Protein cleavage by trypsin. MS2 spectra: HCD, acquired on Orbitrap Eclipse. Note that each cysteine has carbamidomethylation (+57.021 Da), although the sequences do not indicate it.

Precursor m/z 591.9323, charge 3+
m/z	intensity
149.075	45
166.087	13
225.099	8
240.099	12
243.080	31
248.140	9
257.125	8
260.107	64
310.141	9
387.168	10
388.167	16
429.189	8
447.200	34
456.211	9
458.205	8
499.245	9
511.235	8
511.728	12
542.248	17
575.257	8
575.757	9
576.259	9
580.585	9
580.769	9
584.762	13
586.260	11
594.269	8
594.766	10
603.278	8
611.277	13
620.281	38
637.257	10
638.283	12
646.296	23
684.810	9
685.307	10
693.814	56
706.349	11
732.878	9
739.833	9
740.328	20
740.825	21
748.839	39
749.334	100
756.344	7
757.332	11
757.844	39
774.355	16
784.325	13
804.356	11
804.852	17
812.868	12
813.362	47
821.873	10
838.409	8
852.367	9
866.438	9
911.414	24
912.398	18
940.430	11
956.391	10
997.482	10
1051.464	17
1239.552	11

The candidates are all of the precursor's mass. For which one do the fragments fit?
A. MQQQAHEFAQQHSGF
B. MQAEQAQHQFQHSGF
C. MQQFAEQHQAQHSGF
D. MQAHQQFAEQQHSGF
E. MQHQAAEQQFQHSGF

The answer is MQQFAEQHQAQHSGF, option C.

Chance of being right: 99%
Assignments:
y1	166.087
y3	310.141
y4	447.200
y5	575.257
y6	646.296
y7	774.355
y8	911.414
y8++	456.211
y10++	584.762
y11	1239.552
y11++	620.281
y12++	693.814
y13++	757.844
y14++	821.873
b2	260.107
b3	388.167
b14++	804.852
y4-H2O	429.189
y7-H2O	756.344
y7-NH3	757.332
y9-H2O++	511.235
y9-NH3++	511.728
y10-H2O++	575.757
y11-H2O++	611.277
y12-H2O++	684.810
y12-NH3++	685.307
y13-H2O++	748.839
y13-NH3++	749.334
y14-H2O++	812.868
y14-NH3++	813.362
b2-NH3	243.080
prec-NH3+++	586.260
internal HS	225.099
internal QQ	257.125
y10-H2O++ isotope	576.259